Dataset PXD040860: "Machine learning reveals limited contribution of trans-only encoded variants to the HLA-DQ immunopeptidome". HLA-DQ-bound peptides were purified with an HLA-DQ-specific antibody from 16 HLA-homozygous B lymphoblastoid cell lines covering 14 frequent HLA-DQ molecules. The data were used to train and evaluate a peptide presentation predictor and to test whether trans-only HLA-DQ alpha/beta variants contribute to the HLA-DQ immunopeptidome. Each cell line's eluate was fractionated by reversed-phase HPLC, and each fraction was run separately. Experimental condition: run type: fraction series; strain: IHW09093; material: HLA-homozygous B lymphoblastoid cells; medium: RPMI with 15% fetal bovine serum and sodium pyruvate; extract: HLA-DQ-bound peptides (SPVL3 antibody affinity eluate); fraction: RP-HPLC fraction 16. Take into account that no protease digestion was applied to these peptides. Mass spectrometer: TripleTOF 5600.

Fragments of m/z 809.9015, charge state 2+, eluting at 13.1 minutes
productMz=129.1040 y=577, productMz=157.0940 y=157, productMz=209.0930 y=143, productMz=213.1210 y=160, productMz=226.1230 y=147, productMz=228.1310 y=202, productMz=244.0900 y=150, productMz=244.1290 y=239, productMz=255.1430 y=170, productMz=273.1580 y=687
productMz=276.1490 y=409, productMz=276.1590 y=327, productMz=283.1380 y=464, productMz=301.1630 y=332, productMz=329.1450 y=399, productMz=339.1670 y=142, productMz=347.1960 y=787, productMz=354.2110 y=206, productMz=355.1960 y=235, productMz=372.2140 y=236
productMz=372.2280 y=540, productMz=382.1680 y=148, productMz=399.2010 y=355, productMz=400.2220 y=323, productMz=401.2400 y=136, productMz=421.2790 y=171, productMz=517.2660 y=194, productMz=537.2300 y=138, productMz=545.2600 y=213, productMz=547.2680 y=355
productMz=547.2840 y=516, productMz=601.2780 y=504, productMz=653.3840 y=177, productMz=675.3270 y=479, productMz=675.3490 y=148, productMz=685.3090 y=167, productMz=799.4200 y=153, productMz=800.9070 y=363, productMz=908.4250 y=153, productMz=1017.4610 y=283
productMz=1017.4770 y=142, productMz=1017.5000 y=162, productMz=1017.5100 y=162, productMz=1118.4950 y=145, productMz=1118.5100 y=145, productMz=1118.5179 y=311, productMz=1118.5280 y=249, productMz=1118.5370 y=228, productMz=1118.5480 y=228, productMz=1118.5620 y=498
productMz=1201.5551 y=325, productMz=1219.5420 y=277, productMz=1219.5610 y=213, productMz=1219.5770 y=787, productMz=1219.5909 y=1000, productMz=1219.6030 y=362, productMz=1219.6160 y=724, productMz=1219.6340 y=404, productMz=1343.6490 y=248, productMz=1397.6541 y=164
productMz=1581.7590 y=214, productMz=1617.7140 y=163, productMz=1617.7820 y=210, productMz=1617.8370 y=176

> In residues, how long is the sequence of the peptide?
Peptide length = 16 residues.

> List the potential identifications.
VGSGVTTDQVQAEAKE
Match confidence: almost certain

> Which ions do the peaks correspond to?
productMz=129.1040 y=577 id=a2, productMz=157.0940 y=157 id=b2, productMz=209.0930 y=143 id=unassigned, productMz=213.1210 y=160 id=unassigned, productMz=226.1230 y=147 id=b3-18, productMz=228.1310 y=202 id=unassigned, productMz=244.0900 y=150 id=unassigned, productMz=244.1290 y=239 id=b3, productMz=255.1430 y=170 id=unassigned, productMz=273.1580 y=687 id=unassigned
productMz=276.1490 y=409 id=unassigned, productMz=276.1590 y=327 id=y2, productMz=283.1380 y=464 id=b4-18, productMz=301.1630 y=332 id=unassigned, productMz=329.1450 y=399 id=int(QAE), productMz=339.1670 y=142 id=unassigned, productMz=347.1960 y=787 id=y3, productMz=354.2110 y=206 id=unassigned, productMz=355.1960 y=235 id=unassigned, productMz=372.2140 y=236 id=unassigned
productMz=372.2280 y=540 id=a5, productMz=382.1680 y=148 id=unassigned, productMz=399.2010 y=355 id=unassigned, productMz=400.2220 y=323 id=b5, productMz=401.2400 y=136 id=unassigned, productMz=421.2790 y=171 id=unassigned, productMz=517.2660 y=194 id=unassigned, productMz=537.2300 y=138 id=unassigned, productMz=545.2600 y=213 id=unassigned, productMz=547.2680 y=355 id=y5
productMz=547.2840 y=516 id=unassigned, productMz=601.2780 y=504 id=y11-18^2+, productMz=653.3840 y=177 id=unassigned, productMz=675.3270 y=479 id=y6, productMz=675.3490 y=148 id=unassigned, productMz=685.3090 y=167 id=unassigned, productMz=799.4200 y=153 id=unassigned, productMz=800.9070 y=363 id=prec-18^2+, productMz=908.4250 y=153 id=unassigned, productMz=1017.4610 y=283 id=unassigned
productMz=1017.4770 y=142 id=y9, productMz=1017.5000 y=162 id=unassigned, productMz=1017.5100 y=162 id=unassigned, productMz=1118.4950 y=145 id=unassigned, productMz=1118.5100 y=145 id=unassigned, productMz=1118.5179 y=311 id=unassigned, productMz=1118.5280 y=249 id=y10, productMz=1118.5370 y=228 id=unassigned, productMz=1118.5480 y=228 id=unassigned, productMz=1118.5620 y=498 id=unassigned
productMz=1201.5551 y=325 id=y11-18, productMz=1219.5420 y=277 id=unassigned, productMz=1219.5610 y=213 id=unassigned, productMz=1219.5770 y=787 id=y11, productMz=1219.5909 y=1000 id=unassigned, productMz=1219.6030 y=362 id=unassigned, productMz=1219.6160 y=724 id=unassigned, productMz=1219.6340 y=404 id=unassigned, productMz=1343.6490 y=248 id=b14, productMz=1397.6541 y=164 id=unassigned
productMz=1581.7590 y=214 id=unassigned, productMz=1617.7140 y=163 id=unassigned, productMz=1617.7820 y=210 id=unassigned, productMz=1617.8370 y=176 id=unassigned

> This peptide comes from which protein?
Immunoglobulin heavy constant mu (IGHM, P01871), residues 155 to 170; the same sequence is also encoded elsewhere (other genes: 1).

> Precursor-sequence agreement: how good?
The calculated m/z comes out at 809.8996, for an error of +2.4 ppm.

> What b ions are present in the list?
b2, b3, b5 and b14.

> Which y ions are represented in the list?
y2, y3, y5, y6, y9, y10 and y11.